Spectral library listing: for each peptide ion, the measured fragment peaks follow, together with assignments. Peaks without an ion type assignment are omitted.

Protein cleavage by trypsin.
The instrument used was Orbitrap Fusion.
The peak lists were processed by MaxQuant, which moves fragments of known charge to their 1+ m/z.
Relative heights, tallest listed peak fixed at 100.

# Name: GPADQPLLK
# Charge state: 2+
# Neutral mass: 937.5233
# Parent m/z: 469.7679
m/z          Height       Annotation
--------------------------------------
101.071      9            imm(Q)
127.087      100          a2
129.103      25           y1-H2O
130.086      26           y1-NH3
147.113      26           y1
155.081      60           b2
226.119      11           b3
260.198      15           y2
324.229      8            int PLL
341.144      10           b4
441.254      6            y8²⁺
581.369      16           y5-NH3
598.391      8            y5
713.416      14           y6
784.456      46           y7
//
Chance of being right: 99%

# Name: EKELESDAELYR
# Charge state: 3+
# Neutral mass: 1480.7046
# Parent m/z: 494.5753
m/z          Height       Annotation
--------------------------------------
102.055      67           a1
136.076      100          imm(Y)
158.093      7            y1-NH3
175.119      74           y1
240.135      21           b2-H2O
316.114      6            int DAE
321.155      15           y2-NH3
338.182      62           y2
369.178      17           b3-H2O
387.190      7            b3
451.266      99           y3
482.261      25           b4-H2O
562.303      11           y4-H2O
563.289      6            y4-NH3
580.310      74           y4
611.302      9            b5-H2O
629.318      4            b5
633.335      10           y5-H2O
651.346      46           y5
766.375      13           y6
813.366      7            b7-H2O
831.380      6            b7
853.406      13           y7
//
Chance of being right: 99%

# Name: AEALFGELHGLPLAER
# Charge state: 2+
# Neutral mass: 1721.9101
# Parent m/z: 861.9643
m/z          Height       Annotation
--------------------------------------
110.071      51           imm(H)
120.081      40           imm(F)
175.119      39           y1
201.088      45           b2
272.126      100          b3
385.208      14           b4
585.332      44           y5
755.438      76           y7
892.494      58           y8
1005.571     43           y9
1191.639     90           y11
1338.724     28           y12
1722.908     89           precursor
//
Chance of being right: 99%

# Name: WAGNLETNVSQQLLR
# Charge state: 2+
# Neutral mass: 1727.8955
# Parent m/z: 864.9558
m/z          Height       Annotation
--------------------------------------
159.092      76           imm(W)
175.118      30           y1
230.131      25           a2
258.122      25           b2
315.142      16           b3
401.293      16           y3
412.159      26           b4-NH3
525.243      19           b5-NH3
529.350      15           y4
744.434      82           y6
843.488      38           y7
957.536      31           y8
1041.580     22           y9-NH3
1058.597     91           y9
1187.625     100          y10
1300.712     19           y11
//
Chance of being right: 99%

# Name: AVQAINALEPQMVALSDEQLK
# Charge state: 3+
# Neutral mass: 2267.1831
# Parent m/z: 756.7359
m/z          Height       Annotation
--------------------------------------
101.071      22           imm(Q)
104.053      31           imm(M)
129.103      31           y1-H2O
143.118      26           a2
147.113      34           y1
171.113      20           b2
226.118      93           int PQ
260.197      13           y2
299.171      63           b3
357.159      18           int PQM
370.209      51           b4
456.226      18           int PQMV
483.295      32           b5
668.375      22           b7
719.348      44           y6
832.428      35           y7
903.477      100          y8
910.491      23           b9
1002.545     34           y9
//
Chance of being right: 99%

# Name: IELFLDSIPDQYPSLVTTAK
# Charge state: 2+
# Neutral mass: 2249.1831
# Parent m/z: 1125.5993
m/z          Height       Annotation
--------------------------------------
120.081      11           imm(F)
129.102      7            y1-H2O
147.113      6            y1
201.123      4            y2-NH3
215.139      6            a2
233.165      8            int LF-CO
243.134      34           b2
261.160      10           int LF
341.146      7            int PDQ
356.219      25           b3
376.186      6            int FLD
390.203      10           int ELF
420.242      7            y4
475.289      10           a4
503.286      13           b4
504.207      7            int PDQY
519.311      5            y5
731.403      4            b6
800.417      9            b7-H2O
816.480      35           y8
979.544      8            y9
1319.687     100          y12
//
Chance of being right: 99%